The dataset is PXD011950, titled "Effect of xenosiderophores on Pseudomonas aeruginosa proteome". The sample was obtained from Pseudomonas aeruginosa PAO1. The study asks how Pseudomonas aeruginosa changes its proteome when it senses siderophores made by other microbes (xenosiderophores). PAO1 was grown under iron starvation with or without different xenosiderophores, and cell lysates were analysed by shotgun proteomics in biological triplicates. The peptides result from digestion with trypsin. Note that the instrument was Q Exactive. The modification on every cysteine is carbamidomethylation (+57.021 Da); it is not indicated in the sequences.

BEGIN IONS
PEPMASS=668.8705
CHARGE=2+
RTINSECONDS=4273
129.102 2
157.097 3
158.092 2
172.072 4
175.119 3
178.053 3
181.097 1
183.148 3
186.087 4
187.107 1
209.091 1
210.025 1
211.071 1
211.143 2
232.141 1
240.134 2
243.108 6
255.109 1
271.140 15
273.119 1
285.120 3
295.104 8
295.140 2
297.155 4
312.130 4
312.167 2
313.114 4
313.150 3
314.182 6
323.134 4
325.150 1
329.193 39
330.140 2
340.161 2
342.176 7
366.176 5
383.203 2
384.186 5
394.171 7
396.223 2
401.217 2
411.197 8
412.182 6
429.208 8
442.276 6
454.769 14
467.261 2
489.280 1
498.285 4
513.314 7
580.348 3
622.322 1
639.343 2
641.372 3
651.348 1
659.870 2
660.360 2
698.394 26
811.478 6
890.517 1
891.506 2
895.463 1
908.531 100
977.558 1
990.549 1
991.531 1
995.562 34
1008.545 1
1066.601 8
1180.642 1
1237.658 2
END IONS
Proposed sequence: VGNASPIGQALPGR
Confidence: near certain
Molecular formula: C57H97N19O18 | Calculated mass: 1335.7259 Da | Backbone bonds with an ion: 13 of 13 | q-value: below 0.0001 | Protein match: PvdJ (pvdJ, Q9I181) | Taxon: Pseudomonas aeruginosa
Fragment ions:
129.102 → a2
157.097 → b2
158.092 → y1-NH3
172.072 → int GN
175.119 → y1
183.148 → int PI-CO
186.087 → int NA
211.143 → int PI
232.141 → y2
243.108 → int GNA
255.109 → int NAS-H2O
271.140 → b3
273.119 → int NAS
312.167 → y3-NH3
314.182 → a4
325.150 → b4-NH3
329.193 → y3
330.140 → int GNAS
342.176 → b4
396.223 → int PIGQ
401.217 → a5
411.197 → b5-H2O
412.182 → b5-NH3
429.208 → b5
442.276 → y4
454.769 → y9^2+
467.261 → int PIGQA
489.280 → y10-H2O^2+
498.285 → y10^2+
513.314 → y5
580.348 → int PIGQAL
622.322 → b7-NH3
639.343 → b7
641.372 → y6
659.870 → precursor-H2O^2+
660.360 → precursor-NH3^2+
698.394 → y7
811.478 → y8
891.506 → y9-NH3
895.463 → b10
908.531 → y9
977.558 → y10-H2O
995.562 → y10
1008.545 → b11
1066.601 → y11
1180.642 → y12
1237.658 → y13